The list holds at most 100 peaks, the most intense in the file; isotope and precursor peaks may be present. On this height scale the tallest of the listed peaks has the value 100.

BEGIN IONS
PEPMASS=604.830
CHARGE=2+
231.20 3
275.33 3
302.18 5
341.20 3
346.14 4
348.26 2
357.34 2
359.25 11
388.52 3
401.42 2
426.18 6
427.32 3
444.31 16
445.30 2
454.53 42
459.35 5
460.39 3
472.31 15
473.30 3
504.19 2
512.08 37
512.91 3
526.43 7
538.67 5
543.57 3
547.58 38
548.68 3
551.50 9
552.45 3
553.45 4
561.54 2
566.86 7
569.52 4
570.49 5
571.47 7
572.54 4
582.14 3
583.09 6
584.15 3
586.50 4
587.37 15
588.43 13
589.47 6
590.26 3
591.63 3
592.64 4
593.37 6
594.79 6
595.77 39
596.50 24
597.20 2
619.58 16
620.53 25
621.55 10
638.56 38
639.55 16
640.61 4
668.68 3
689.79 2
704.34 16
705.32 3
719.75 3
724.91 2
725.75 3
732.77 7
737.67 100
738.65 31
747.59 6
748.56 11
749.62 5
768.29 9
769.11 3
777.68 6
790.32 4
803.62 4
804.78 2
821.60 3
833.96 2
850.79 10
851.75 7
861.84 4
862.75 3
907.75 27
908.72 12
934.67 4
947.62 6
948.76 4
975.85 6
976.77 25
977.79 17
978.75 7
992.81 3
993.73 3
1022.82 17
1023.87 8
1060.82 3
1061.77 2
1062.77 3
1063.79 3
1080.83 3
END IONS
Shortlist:
- DADGIVSYLKK [99%]
Mods: none; Elemental formula: C54H89N13O18; Explained intensity: 60%; Bond coverage: 10 of 10; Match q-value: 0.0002; Species: Selaginella moellendorffii
Ion assignments: 275.33 [y2] | 388.52 [y3] | 551.50 [y4] | 638.56 [y5] | 737.67 [y6] | 850.79 [y7] | 907.75 [y8] | 454.53 [y8²⁺] | 1022.82 [y9] | 512.08 [y9²⁺] | 547.58 [y10²⁺] | 302.18 [b3] | 359.25 [b4] | 472.31 [b5] | 571.47 [b6] | 821.60 [b8] | 934.67 [b9] | 1062.77 [b10] | 620.53 [y5-H2O] | 341.20 [b4-H2O] | 553.45 [b6-H2O] | 803.62 [b8-H2O] | 444.31 [a5] | 595.77 [prec-H2O²⁺] | 473.30 [b5 iso1] | 552.45 [y4 iso1] | 621.55 [y5-H2O iso1] | 639.55 [y5 iso1] | 738.65 [y6 iso1] | 804.78 [b8-H2O iso1] | 851.75 [y7 iso1] | 908.72 [y8 iso1] | 1023.87 [y9 iso1] | 1063.79 [b10 iso1]

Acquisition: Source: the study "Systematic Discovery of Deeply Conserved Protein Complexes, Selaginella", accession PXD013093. Sample: Selaginella moellendorffii. Native extract in Tris/NaCl/NP40 buffer; SEC or triple-column ion exchange (PolyWax, PolyWax, PolyCAT) HPLC fractionation; SP3 or ultrafiltration buffer exchange, reduction/alkylation, trypsin digest, C18 desalting; 75 min data-dependent LC-MS/MS on Orbitrap Fusion/Lumos. Recorded for this sample: run type: fraction series; material: green tissue; extract: native protein extract, size exclusion chromatography; fraction: SEC fraction 23. Digest: trypsin. Acquisition instrument: Orbitrap Fusion Lumos. Expect fragment mass errors of up to 0.5 m/z.